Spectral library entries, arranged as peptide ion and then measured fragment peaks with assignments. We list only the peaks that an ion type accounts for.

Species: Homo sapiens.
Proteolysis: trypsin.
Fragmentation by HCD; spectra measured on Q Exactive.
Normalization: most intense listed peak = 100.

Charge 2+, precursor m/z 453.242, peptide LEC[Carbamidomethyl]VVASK
> 102.055(19) = imm(E)
> 129.102(60) = y1-H2O
> 130.086(9) = y1-NH3
> 133.043(24) = imm(C(cam))
> 147.113(17) = y1
> 215.139(100) = a2
> 234.145(28) = y2
> 240.134(11) = VAS-H2O internal
> 243.134(64) = b2
> 258.145(8) = VAS internal
> 305.182(53) = y3
> 359.174(26) = C[Carbamidomethyl]VV internal
> 371.138(12) = EC[Carbamidomethyl]V-H2O internal
> 389.149(10) = EC[Carbamidomethyl]V internal
> 403.164(9) = b3
> 404.250(45) = y4
> 430.211(11) = C[Carbamidomethyl]VVA internal
> 503.318(26) = y5
> 663.349(87) = y6
> 774.380(12) = y7-H2O
> 792.390(52) = y7
Conf.: high, 99%

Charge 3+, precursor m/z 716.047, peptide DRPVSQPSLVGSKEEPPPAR
> 175.119(20) = y1
> 185.092(10) = PS internal
> 255.108(11) = b2-NH3
> 272.135(11) = b2
> 425.214(9) = b8-H2O^2+
> 434.219(8) = b8^2+
> 440.260(10) = y4
> 481.756(9) = b9-H2O^2+
> 534.277(10) = y10^2+
> 537.313(100) = y5
> 583.811(9) = y11^2+
> 666.361(19) = y6
> 677.703(20) = y19^3+
> 683.344(35) = b6
> 710.042(12) = p-H2O^3+
> 710.374(17) = p-NH3^3+
> 732.390(11) = y14^2+
> 740.889(18) = b14^2+
> 795.397(42) = y7
> 805.411(30) = b15^2+
> 849.418(9) = b8-H2O
> 867.430(14) = b8
> 923.493(13) = y8
> 938.000(12) = y18^2+
> 980.514(32) = b9
> 1010.524(11) = y9
> 1051.587(10) = a10
> 1067.545(44) = y10
> 1079.582(24) = b10
> 1136.603(14) = b11
> 1166.619(14) = y11
> 1223.637(15) = b12
Conf.: high, 99%

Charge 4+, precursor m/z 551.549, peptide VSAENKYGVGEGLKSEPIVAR
> 102.055(8) = imm(E)
> 131.081(20) = SA-CO internal
> 136.076(10) = imm(Y)
> 158.092(4) = y1-NH3
> 159.076(20) = SA internal
> 159.113(44) = a2
> 169.097(13) = b2-H2O
> 173.092(9) = AE-CO internal
> 175.119(21) = y1
> 187.071(4) = GE internal
> 187.108(29) = b2
> 201.087(13) = AE internal
> 226.082(4) = EN-H2O internal
> 240.134(9) = b3-H2O
> 243.145(13) = NK internal
> 244.092(13) = EN internal
> 246.156(10) = y2
> 278.184(13) = y5^2+
> 288.119(7) = SAE internal
> 345.224(19) = y3
> 357.176(4) = GEGL internal
> 406.207(4) = NKY internal
> 450.268(20) = y8^2+
> 458.308(5) = y4
> 535.321(14) = y10^2+
> 555.360(79) = y5
> 606.335(5) = y17^3+
> 606.669(9) = y17^3+ isotope
> 628.353(36) = y12^2+
> 673.027(15) = y19^3+
> 673.362(23) = y19^3+ isotope
> 677.889(9) = y13^2+
> 684.403(19) = y6
> 702.037(39) = y20^3+
> 706.398(50) = y14^2+
> 771.434(100) = y7
> 778.921(6) = y15-H2O^2+
> 787.928(68) = y15^2+
> 849.408(12) = b8
> 851.975(17) = y16^2+
> 899.529(35) = y8
> 908.997(18) = y17^2+
> 965.011(5) = y18-NH3^2+
> 973.517(6) = y18^2+
> 1012.611(5) = y9
> 1069.633(12) = y10
> 1255.699(8) = y12
Conf.: high, 99%

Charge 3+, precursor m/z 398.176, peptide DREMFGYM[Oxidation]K
> 102.055(5) = imm(E)
> 104.053(18) = imm(M)
> 120.081(100) = imm(F)
> 129.102(29) = y1-H2O
> 130.086(13) = y1-NH3
> 136.075(32) = imm(Y)
> 147.113(18) = y1
> 193.097(26) = GY-CO internal
> 221.092(10) = GY internal
> 230.150(10) = y2-CH4SO
> 255.108(13) = b2-NH3
> 272.135(13) = b2
> 286.151(4) = RE internal
> 294.148(14) = y2
> 368.161(5) = FGY internal
> 373.183(18) = a3
> 376.842(4) = p-CH4SO^3+
> 384.151(4) = b3-NH3
> 393.213(3) = y3-CH4SO
> 401.177(55) = b3
> 450.234(25) = y4-CH4SO
> 457.211(5) = y3
> 504.222(22) = a4
> 514.233(20) = y4
> 532.218(38) = b4
> 597.302(8) = y5-CH4SO
> 661.300(5) = y5
Conf.: fairly high, 90%
Competing matches: DREM[Oxidation]FGYMK - very low, 5%

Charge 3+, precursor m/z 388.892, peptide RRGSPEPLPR
> 102.055(6) = imm(E)
> 112.087(10) = imm(R-NH3)
> 157.108(7) = b2^2+
> 158.092(9) = y1-NH3
> 175.119(37) = y1
> 185.619(3) = b3^2+
> 229.135(7) = b4^2+
> 241.658(11) = y4^2+
> 255.144(28) = y2-NH3
> 269.147(3) = b5-NH3^2+
> 272.172(24) = y2
> 333.668(4) = b6-NH3^2+
> 342.182(50) = b6^2+
> 382.888(11) = p-H2O^3+
> 385.256(10) = y3
> 390.708(20) = b7^2+
> 440.235(49) = b4-NH3
> 447.251(26) = b8^2+
> 482.308(100) = y4
> 504.782(6) = y9^2+
> 593.340(8) = y5-H2O
> 611.350(5) = y5
> 666.330(15) = b6-NH3
> 708.404(10) = y6
Conf.: high, 99%